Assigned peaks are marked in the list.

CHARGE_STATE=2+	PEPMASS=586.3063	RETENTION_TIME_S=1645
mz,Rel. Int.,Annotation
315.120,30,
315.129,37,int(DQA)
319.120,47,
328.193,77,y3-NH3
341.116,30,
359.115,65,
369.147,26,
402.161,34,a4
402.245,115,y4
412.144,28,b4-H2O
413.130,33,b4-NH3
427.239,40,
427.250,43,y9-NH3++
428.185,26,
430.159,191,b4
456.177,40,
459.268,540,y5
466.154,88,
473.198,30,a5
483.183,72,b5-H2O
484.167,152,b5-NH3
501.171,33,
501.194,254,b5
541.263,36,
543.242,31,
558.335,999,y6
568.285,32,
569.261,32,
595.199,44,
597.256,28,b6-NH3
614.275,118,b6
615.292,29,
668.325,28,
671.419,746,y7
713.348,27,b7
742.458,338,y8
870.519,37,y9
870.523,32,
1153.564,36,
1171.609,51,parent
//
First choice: ADDQAIVGGLGR
Match probability: 99%
Other contenders: -
Molecular formula: C48H82N16O18
Calculated mass: 1170.5993 Da
Mass error: -1.1 ppm
Matched intensity: 84%
Cleavages seen: 6 of 11
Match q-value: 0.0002
From protein: Acetyl-coenzyme A carboxylase carboxyl transferase subunit alpha (accA, B8H2N7)
Neutral mass: 1170.598 Da
Stretches of unproven order: A1-D3, G9-R12

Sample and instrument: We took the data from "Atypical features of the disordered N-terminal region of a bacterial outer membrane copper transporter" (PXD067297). Organism: Caulobacter vibrioides NA1000. Peptides were produced with trypsin as the protease. Acquisition instrument: timsTOF Pro.